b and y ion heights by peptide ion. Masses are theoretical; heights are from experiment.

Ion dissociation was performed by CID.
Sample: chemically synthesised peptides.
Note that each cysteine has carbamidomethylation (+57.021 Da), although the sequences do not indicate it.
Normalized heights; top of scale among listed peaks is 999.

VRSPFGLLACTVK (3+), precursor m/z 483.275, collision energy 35
{147.1128, 20} = y1;
{246.1812, 10} = y2;
{289.6520, 40} = y5++;
{294.1686, 10} = b5++;
{322.6794, 10} = b6++;
{346.1940, 350} = y6++;
{347.2289, 30} = y3;
{379.2214, 579} = b7++;
{402.7360, 60} = y7++;
{431.2468, 70} = y8++;
{435.7634, 999} = b8++;
{471.2820, 330} = b9++;
{507.2596, 200} = y4;
{551.2973, 30} = b10++;
{578.2966, 699} = y5;
{587.3300, 50} = b5;
{601.8212, 50} = b11++;
{644.3515, 70} = b6;
{651.3553, 140} = b12++;
{691.3807, 360} = y6;
{757.4355, 260} = b7;
{861.4863, 20} = y8;
{870.5196, 10} = b8

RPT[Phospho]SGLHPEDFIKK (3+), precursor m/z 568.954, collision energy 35
{194.6496, 150} = y3++;
{254.1611, 829} = b2;
{261.6072, 10} = b4++;
{275.2078, 60} = y2;
{325.6972, 30} = y5++;
{346.6600, 10} = b6++;
{388.2918, 30} = y3;
{390.2185, 30} = y6++;
{415.1895, 360} = b7++;
{435.1752, 50} = b3;
{438.7449, 999} = y7++;
{463.7158, 20} = b8++;
{507.2744, 170} = y8++;
{522.2072, 120} = b4;
{528.2371, 110} = b9++;
{535.3602, 260} = y4;
{579.2286, 20} = b5;
{585.7506, 480} = b10++;
{592.3271, 70} = y10++;
{635.8431, 549} = y11++;
{650.3872, 120} = y5;
{659.2848, 509} = b11++;
{692.3127, 250} = b6;
{715.8268, 689} = b12++;
{726.3502, 230} = y12++;
{774.8765, 50} = y13++;
{779.4298, 470} = y6;
{829.3716, 380} = b7;
{876.4825, 579} = y7;
{1013.5414, 10} = y8;
{1170.4939, 10} = b10;
{1430.6464, 10} = b12

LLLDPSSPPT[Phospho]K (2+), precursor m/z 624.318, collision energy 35
{227.1754, 480} = b2;
{328.1268, 10} = y2;
{340.2595, 150} = b3;
{348.6518, 140} = y6++;
{397.1782, 150} = y7++;
{425.1796, 80} = y3;
{454.6917, 80} = y8++;
{455.2864, 619} = b4;
{511.2337, 350} = y9++;
{522.2324, 440} = y4;
{552.3392, 130} = b5;
{567.7758, 160} = y10++;
{609.2643, 190} = y5;
{639.3712, 80} = b6;
{696.2964, 140} = y6;
{726.4033, 410} = b7;
{793.3492, 999} = y7;
{823.4560, 40} = b8;
{908.3761, 490} = y8;
{920.5088, 40} = b9;
{1021.4601, 709} = y9;
{1101.5228, 110} = b10;
{1134.5442, 20} = y10

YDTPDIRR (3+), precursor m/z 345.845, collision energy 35
{175.1190, 90} = y1;
{222.6557, 999} = y3++;
{279.0975, 70} = b2;
{280.1692, 20} = y4++;
{328.6956, 120} = y5++;
{331.2201, 40} = y2;
{379.2194, 330} = y6++;
{380.1452, 90} = b3;
{431.2087, 120} = b7++;
{436.7329, 310} = y7++;
{444.3041, 280} = y3;
{592.2249, 110} = b5